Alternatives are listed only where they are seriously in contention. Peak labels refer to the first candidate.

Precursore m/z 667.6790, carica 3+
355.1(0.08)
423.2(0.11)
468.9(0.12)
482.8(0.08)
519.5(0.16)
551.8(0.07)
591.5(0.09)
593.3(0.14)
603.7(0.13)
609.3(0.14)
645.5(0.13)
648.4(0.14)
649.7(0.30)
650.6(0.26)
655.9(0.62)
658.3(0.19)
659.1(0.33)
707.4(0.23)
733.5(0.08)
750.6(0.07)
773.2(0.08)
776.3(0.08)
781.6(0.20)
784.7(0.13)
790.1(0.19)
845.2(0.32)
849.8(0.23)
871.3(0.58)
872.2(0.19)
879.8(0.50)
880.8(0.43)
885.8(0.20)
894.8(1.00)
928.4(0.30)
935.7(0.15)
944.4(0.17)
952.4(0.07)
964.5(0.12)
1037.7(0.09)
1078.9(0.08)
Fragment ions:
* 423.2 = y3
* 593.3 = y5
* 707.4 = y6
* 1037.7 = y9
* 519.5 = y9²⁺
* 773.2 = y14²⁺
* 845.2 = y16²⁺
* 894.8 = y17²⁺
* 944.4 = y18²⁺
* 964.5 = b10
* 482.8 = b10²⁺
* 591.5 = b12²⁺
* 733.5 = b15²⁺
* 790.1 = b16²⁺
* 871.3 = b17²⁺
* 928.4 = b18²⁺
* 750.6 = a8
ID: NVVSGHAIDAC[Carbamidomethyl]GINGLYIK (confident)
Mods: carbamidomethylation on C11
Monoisotopic mass: 2000.0149 Da
Error: +0.1 ppm
Bond coverage: 12 of 18
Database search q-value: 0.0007
Source protein: Rhamnogalacturonase A/B/Epimerase-like pectate lyase domain-containing protein (NWMN_1855, A0A0H3KHK9)
Position in protein: 130-148
Organism: Staphylococcus aureus
Neutral mass: 2000.015 Da

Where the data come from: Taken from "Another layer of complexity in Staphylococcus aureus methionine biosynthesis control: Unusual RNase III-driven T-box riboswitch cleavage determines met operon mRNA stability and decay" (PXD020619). Sample: Staphylococcus aureus subsp. aureus str. Newman. The study examines how a T-box riboswitch and RNase III/RNase J-mediated RNA decay control the methionine biosynthesis operon metICFE-mdh in Staphylococcus aureus. For proteomics, bacteria grown in chemically defined medium without methionine were given methionine and sampled over time, both for label-free protein quantification and for protein half-life determination by a SILAC-style heavy/light arginine and lysine medium switch. The sample: strain: Newman; material: cells; medium: chemically defined medium without methionine; treatment: methionine addition after methionine deprivation; dose: 10 mM methionine. Digest: trypsin. The fragment scans are low resolution (about ±0.5 m/z).